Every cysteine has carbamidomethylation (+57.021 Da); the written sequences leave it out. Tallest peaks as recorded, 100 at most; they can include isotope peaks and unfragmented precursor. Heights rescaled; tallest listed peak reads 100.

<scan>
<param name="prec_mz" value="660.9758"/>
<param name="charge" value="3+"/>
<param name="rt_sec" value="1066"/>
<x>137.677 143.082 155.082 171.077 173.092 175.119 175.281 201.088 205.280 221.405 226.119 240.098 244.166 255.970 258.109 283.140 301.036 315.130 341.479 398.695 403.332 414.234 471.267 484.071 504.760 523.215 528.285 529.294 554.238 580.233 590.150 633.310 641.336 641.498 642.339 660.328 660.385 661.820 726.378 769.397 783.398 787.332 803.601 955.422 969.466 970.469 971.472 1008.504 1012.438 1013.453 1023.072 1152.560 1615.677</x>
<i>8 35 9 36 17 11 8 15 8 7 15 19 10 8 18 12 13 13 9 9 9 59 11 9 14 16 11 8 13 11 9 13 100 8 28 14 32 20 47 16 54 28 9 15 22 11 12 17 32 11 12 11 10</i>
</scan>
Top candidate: NGDRGETGPAGP[Oxidation]SGAP[Oxidation]GPAGAR 0.40
Neutral mass: 1979.906 Da
Assignments: y1 (175.12); internal-GPA (226.12); internal-GP[Oxidation]S-H2O (240.10); internal-GP[Oxidation]S (258.11); internal-GPAG (283.14); b6 2+ (315.13); y5 (471.27); y6 (528.29); b12-H2O 2+ (554.24); y7 (641.34); y7 isotope (642.34); y9 (769.40); b8 (787.33); b10 (955.42); y11 (969.47); y11 isotope (970.47); y11 2nd isotope (971.47); b11 (1012.44)

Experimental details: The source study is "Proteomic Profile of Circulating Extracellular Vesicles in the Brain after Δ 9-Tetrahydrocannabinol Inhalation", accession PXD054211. Derived from Rattus norvegicus. The sample: strain: Wistar; material: cerebrospinal fluid extracellular vesicles; extract: size-exclusion EV isolation, RIPA lysis, tryptic digest. Enzyme: trypsin. MS used: Q Exactive HF-X.